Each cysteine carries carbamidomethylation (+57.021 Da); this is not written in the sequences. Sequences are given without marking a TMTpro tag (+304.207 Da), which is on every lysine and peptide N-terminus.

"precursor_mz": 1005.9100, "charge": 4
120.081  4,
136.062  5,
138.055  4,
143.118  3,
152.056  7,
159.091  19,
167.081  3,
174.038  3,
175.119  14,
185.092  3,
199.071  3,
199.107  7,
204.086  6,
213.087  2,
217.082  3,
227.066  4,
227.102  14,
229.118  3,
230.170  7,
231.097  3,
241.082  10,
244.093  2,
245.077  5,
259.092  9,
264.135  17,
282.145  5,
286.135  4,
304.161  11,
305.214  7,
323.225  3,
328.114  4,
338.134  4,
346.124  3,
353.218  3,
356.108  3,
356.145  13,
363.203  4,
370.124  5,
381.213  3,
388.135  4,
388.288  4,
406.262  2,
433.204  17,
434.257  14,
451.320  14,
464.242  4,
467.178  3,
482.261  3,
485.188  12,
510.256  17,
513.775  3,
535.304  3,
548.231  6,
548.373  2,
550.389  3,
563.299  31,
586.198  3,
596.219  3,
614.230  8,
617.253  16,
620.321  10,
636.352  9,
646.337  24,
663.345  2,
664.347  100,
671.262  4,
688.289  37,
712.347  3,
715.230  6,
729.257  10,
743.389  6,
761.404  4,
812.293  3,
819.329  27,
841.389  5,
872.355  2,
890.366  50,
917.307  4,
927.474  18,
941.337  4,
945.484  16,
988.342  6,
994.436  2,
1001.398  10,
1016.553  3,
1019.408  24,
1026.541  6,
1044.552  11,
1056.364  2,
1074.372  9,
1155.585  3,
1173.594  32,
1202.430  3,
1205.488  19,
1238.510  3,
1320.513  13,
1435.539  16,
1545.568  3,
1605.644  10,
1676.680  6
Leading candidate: EETPPSVEPEEEEDTEDAGLDDWEAMAS[Phospho]DEER [confident, 99%]
Calculated monoisotopic mass: 4019.6112 Da
Mass error: -0.1 ppm
Backbone bonds with an ion: 14 of 31
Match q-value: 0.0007
From protein: Eukaryotic translation initiation factor 5B (Eif5b, Q05D44)
Protein's organism: Mus musculus
Measured neutral mass: 4019.611 Da
Order not shown by the fragments: P5-S6, P9-E24, M26-A27
Annotated peaks:
ion	m/z
W immonium	159.091
int(PS-H2O)	167.081
y1	175.119
int(PS)	185.092
int(DT-H2O)	199.071
int(TP)	199.107
int(ET-H2O)	213.087
int(DT)	217.082
int(ED-H2O)	227.066
int(EP)	227.102
int(VE)	229.118
int(ET)	231.097
int(EE-H2O)	241.082
int(DAG)	244.093
int(ED)	245.077
int(EE)	259.092
int(PPS-H2O)	264.135
int(PPS)	282.145
y2	304.161
tag ion	305.214
int(EDT-H2O)	328.114
int(EPE-H2O)	338.134
int(EDT)	346.124
int(EPE)	356.145
int(EEE-H2O)	370.124
int(PPSV)	381.213
int(EEE)	388.135
a1	406.262
y3	433.204
b1	434.257
int(EPEE)	485.188
int(PPSVE)	510.256
a2	535.304
y4	548.231
b2	563.299
int(PEEEE)	614.230
y5-H3PO4	617.253
a3	636.352
b3-H2O	646.337
b3	664.347
y6-H3PO4	688.289
y5	715.230
int(PEEEED)	729.257
b4-H2O	743.389
b4	761.404
y7-H3PO4	819.329
y8-H3PO4	890.366
y7	917.307
b6-H2O	927.474
b6	945.484
y8	988.342
prec-H2O++++	1001.398
a7	1016.553
y9-H3PO4	1019.408
b7-H2O	1026.541
b7	1044.552
b8-H2O	1155.585
b8	1173.594
y10-H3PO4	1205.488
y11-H3PO4	1320.513
y12-H3PO4	1435.539
y14-H3PO4	1605.644
y15-H3PO4	1676.680

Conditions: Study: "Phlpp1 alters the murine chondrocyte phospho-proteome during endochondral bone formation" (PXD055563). Species: Mus musculus. Recorded for this sample: material: chondrocytes; extract: phosphopeptide enriched (Fe-NTA); fraction: 06. The proteins underwent trypsin digestion. Instrument of acquisition: Orbitrap Fusion Lumos.